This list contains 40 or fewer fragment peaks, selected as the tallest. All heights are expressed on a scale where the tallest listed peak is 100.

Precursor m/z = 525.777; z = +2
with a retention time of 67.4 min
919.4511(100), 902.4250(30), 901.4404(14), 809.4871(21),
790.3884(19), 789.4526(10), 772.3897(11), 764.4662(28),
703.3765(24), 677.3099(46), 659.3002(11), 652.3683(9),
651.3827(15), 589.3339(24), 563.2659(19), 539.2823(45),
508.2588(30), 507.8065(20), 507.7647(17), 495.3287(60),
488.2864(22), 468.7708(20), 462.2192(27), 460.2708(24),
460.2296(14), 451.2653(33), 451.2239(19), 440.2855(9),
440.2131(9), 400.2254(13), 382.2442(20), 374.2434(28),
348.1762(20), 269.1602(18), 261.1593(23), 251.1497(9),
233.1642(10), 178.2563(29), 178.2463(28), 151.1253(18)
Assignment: FLINTNSEL (confident, 98%)
PTMs: none
Intensity explained: 44%
Stretches of unproven order: F1-L2, S7-E8
Marked peaks: [(233.1642, "a2"), (261.1593, "b2"), (348.1762, "y3"), (374.2434, "b3"), (462.2192, "y4"), (488.2864, "b4"), (563.2659, "y5"), (589.3339, "b5"), (659.3002, "y6-H2O"), (677.3099, "y6"), (703.3765, "b6"), (790.3884, "y7"), (901.4404, "b8-H2O"), (902.4250, "b8-NH3"), (919.4511, "b8")]

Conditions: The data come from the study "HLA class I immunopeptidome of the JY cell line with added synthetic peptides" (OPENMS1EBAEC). The analysed material came from Homo sapiens. The sample: strain: JY cell line. No enzymatic digestion preceded the measurement of these peptides. Fragmentation | CID.